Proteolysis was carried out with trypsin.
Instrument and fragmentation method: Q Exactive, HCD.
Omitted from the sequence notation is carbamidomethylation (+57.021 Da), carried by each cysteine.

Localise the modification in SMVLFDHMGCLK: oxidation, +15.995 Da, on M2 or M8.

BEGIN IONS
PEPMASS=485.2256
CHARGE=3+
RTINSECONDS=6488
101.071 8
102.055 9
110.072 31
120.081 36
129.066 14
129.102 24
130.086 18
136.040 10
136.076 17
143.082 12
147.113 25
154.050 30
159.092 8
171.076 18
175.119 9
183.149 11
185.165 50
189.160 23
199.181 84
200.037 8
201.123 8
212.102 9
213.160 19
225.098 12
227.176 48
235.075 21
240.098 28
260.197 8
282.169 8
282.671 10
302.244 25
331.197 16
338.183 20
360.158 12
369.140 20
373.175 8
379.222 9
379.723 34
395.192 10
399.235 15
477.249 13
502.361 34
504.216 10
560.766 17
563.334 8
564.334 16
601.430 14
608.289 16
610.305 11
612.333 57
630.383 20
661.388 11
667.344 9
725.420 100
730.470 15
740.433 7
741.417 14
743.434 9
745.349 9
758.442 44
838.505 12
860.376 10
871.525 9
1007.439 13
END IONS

The site of modification is M2; the peptide is SM(ox)VLFDHMGCLK. Fits M2, not M8: b2 at 235.075, y9++ at 560.766 and y5 at 608.289.

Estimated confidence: 99%
Fragment assignments:
ion	m/z
imm(F)	120.081
imm(H)	110.072
y1	147.113
y1-H2O	129.102
b2	235.075
y1-NH3	130.086
b2-CH4SO	171.076
y9++	560.766
y5	608.289
y4	477.249
y8	1007.439
y10++	610.305
y7	860.376
y6	745.349
y2	260.197
y6++	373.175